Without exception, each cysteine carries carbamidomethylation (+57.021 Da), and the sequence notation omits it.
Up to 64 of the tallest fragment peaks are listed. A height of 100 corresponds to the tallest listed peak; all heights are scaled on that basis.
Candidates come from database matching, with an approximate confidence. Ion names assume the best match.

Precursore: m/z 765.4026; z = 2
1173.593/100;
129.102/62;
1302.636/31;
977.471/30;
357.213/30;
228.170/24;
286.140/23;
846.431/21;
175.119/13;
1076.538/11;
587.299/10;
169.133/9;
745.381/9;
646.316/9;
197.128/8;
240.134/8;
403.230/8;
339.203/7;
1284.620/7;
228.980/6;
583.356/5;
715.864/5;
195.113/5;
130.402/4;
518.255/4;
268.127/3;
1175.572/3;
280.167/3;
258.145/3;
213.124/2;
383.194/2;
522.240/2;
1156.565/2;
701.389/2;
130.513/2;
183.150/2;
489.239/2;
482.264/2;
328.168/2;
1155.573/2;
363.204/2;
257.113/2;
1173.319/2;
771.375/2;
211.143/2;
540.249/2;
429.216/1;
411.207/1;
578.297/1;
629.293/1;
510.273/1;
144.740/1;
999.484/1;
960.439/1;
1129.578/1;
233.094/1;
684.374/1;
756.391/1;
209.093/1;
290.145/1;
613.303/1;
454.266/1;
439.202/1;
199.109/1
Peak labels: 169.133 (internal PV-CO), 175.119 (y1), 197.128 (internal PV), 211.143 (b2-NH3), 228.170 (b2), 233.094 (internal MT), 240.134 (internal KE-H2O), 258.145 (internal KE), 290.145 (y2), 328.168 (internal PVM), 339.203 (b3-H2O), 357.213 (b3), 403.230 (y3), 429.216 (internal PVMT), 454.266 (b4), 489.239 (y8²⁺), 518.255 (y4), 578.297 (y10-H2O²⁺), 587.299 (y10²⁺), 629.293 (y5-NH3), 646.316 (y5), 684.374 (b6), 715.864 (y12²⁺), 745.381 (y6), 756.391 (p-H2O²⁺), 846.431 (y7), 960.439 (y8-NH3), 977.471 (y8), 1076.538 (y9), 1155.573 (y10-H2O), 1156.565 (y10-NH3), 1173.593 (y10), 1284.620 (y11-H2O), 1302.636 (y11)
Hits: {"VKEPVMTVQDLDR": 0.99}
Mods: none | Calculated monoisotopic mass: 1528.7919 Da | Error: -0.8 ppm | Backbone bonds with an ion: 12 of 12 | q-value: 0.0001 | Measured neutral mass: 1528.791 Da | Residues whose order the peaks leave open: none

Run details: Sample conditions: organism: Metallosphaera javensis; material: whole cells; treatment: none (host monoculture). Digested with trypsin. Measured on Orbitrap Exploris 480 (HCD).